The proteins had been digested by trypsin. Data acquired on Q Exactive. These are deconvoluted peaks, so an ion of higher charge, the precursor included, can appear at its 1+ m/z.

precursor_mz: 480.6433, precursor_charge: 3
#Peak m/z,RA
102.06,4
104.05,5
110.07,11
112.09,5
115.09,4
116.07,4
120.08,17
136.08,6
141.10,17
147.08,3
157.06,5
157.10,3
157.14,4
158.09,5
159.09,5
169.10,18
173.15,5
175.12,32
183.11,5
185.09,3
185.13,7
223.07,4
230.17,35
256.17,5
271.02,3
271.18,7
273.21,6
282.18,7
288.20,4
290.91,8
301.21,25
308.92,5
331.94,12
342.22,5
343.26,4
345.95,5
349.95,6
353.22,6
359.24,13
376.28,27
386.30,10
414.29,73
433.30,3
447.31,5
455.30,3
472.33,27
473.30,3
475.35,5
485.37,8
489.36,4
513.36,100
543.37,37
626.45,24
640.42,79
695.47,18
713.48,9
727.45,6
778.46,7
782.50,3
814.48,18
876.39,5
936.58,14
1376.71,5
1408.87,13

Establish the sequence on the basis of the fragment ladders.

For the precursor at m/z 480.6433 in charge state 3+, the neutral mass is 1438.908 Da.

y ladder from the C-terminus, baseline water + proton = 19.018:
y1 175.12: +156.10 = R
y2 288.20: +113.08 = L/I
y3 359.24: +71.04 = A
y4 472.33: +113.09 = L/I
y5 543.37: +71.04 = A
y6 640.42: +97.05 = P
y7 727.45: +87.03 = S
y8 814.48: +87.03 = S
Mass difference, last y ion to MH+: 625.44 = a stretch of undetermined residues

We read the b series from the N-terminus, starting from a proton (1.007):
b1 301.21: +300.20 = A with the terminal +229.16
b2 414.29: +113.08 = L/I
b3 513.36: +99.07 = V
b4 626.45: +113.09 = L/I
b5 713.48: +87.03 = S

The match is (+229.16)-ALVLSSPALALR (calculated mass 1438.907 Da). The ladders do not distinguish L from I.

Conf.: very high
Assigned peaks:
b3+	513.36
y6+	640.42
b2+	414.29
y5+	543.37
whole tag	230.17
y1+	175.12
y4+	472.33
b1+	301.21
b4+	626.45
PA internal	169.10
b5-H2O+	695.47
y8+	814.48
PA-CO internal	141.10
y3+	359.24
a2+	386.30
b5+	713.48
a3+	485.37
PAL internal	282.18
AL internal	185.13
y2-NH3+	271.18
PALA internal	353.22
a1+	273.21
y7+	727.45
y1-NH3+	158.09
y3-NH3+	342.22
imm(R-NH3)	112.09
ALA internal	256.17
y2+	288.20
AL-CO internal	157.14
b6-H2O+	782.50
y4-NH3+	455.30
SP internal	185.09
SP-CO internal	157.10